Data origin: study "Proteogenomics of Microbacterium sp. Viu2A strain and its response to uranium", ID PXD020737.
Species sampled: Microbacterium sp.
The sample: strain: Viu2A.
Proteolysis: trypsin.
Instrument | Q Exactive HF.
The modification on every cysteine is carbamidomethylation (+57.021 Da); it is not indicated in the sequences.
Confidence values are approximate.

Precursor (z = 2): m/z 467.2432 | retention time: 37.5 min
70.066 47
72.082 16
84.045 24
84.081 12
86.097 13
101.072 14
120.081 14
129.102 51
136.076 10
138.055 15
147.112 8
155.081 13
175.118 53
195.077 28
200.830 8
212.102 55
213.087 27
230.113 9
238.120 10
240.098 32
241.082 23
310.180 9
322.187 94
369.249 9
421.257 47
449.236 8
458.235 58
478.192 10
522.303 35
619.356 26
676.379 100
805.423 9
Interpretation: QEGPTVFR, 0.99
Modifications: none; Precursor error: +0.3 ppm; Intensity explained: 70%; Measured neutral mass: 932.472 Da; Order not fixed by the main ion series: none
Matched peaks:
y6 676.379
y2 322.187
parent-H2O(2+) 458.235
y1 175.118
y3 421.257
immonium P 70.066
y4 522.303
b2-H2O 240.098
y5 619.356
immonium E-H2O 84.045
b2-NH3 241.082
immonium V 72.082
a1 101.072
immonium F 120.081
int. GP 155.081
a2 230.113
y5(2+) 310.180
y7 805.423